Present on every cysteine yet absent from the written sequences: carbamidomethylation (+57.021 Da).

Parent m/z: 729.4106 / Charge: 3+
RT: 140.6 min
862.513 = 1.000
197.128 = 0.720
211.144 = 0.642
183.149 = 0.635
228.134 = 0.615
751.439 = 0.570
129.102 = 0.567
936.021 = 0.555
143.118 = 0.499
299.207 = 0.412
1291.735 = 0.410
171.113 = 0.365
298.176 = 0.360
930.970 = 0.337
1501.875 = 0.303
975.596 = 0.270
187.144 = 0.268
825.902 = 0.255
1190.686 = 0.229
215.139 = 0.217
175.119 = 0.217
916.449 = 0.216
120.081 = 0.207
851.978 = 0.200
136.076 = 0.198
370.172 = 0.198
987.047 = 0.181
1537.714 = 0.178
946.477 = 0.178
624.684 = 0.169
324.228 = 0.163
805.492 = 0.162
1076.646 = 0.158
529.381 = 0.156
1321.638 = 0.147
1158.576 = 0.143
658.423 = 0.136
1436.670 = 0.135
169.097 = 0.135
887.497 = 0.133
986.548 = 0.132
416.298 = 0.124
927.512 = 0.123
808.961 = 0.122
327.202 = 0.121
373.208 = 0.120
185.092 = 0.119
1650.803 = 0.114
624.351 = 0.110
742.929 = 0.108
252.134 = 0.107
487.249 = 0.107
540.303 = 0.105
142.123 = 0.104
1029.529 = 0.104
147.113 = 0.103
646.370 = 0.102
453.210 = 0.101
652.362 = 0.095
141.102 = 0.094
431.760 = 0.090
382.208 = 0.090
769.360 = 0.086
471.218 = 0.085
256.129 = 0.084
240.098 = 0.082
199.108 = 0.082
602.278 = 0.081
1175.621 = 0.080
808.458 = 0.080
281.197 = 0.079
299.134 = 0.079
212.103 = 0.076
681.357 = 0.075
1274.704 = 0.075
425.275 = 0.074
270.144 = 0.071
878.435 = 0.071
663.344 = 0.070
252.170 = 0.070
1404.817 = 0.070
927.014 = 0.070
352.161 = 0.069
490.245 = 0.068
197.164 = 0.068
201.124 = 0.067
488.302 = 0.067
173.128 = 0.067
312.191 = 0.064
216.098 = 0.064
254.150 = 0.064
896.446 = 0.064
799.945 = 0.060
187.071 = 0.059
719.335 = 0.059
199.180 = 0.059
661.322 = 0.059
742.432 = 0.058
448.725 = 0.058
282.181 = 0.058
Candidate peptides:
  ITTPASNPITNTIGFEILKR (99%)
Formula: C98H164N26O30; Monoisotopic mass: 2185.2107 Da; Precursor mass error: -0.3 ppm; Share of listed intensity explained: 63%; Bonds covered: 17 of 19; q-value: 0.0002
Labelled peaks: 862.513 y(7), 197.128 b(2)-H2O, 211.144 int(PI), 183.149 int(PI-CO), 751.439 y(13)++, 936.021 y(17)++, 143.118 int(IG-CO), 1291.735 y(11), 171.113 int(IG), 298.176 b(3)-H2O, 1501.875 y(13), 975.596 y(8), 187.144 a(2), 1190.686 y(10), 215.139 b(2), 175.119 y(1), 120.081 F immonium, 851.978 y(15)++, 370.172 int(PASN), 987.047 y(18)++ 13C, 624.684 y(17)+++ 13C, 805.492 y(6), 1076.646 y(9), 529.381 y(4), 658.423 y(5), 169.097 int(PA), 887.497 y(16)++, 986.548 y(18)++, 416.298 y(3), 927.512 y(17)-NH3++, 808.961 y(14)++ 13C, 624.351 y(17)+++, 742.929 y(13)-NH3++, 252.134 int(TPA-H2O), 646.370 y(11)++, 141.102 int(PA-CO), 431.760 y(7)++, 256.129 int(PAS), 199.108 int(TP), 808.458 y(14)++, 299.134 int(SNP), 212.103 int(NP), 1274.704 y(11)-NH3, 270.144 int(TPA), 1404.817 y(12), 927.014 y(17)-H2O++, 488.302 y(8)++, 312.191 int(PIT), 216.098 int(TN), 799.945 y(14)-NH3++, 742.432 y(13)-H2O++

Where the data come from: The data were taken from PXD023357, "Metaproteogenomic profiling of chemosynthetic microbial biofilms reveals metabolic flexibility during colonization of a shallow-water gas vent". Experimental condition: organism: microbial mat metagenome (Epsilon- and Gammaproteobacteria); material: filamentous microbial biofilm; setting: shallow-water marine gas vent, about 3 m depth; extract: total protein, Laemmli buffer and urea, in-gel trypsin digest; method: label-free nanoLC-MS/MS, C18, Q Exactive HF, data-dependent acquisition. Proteins were digested with trypsin.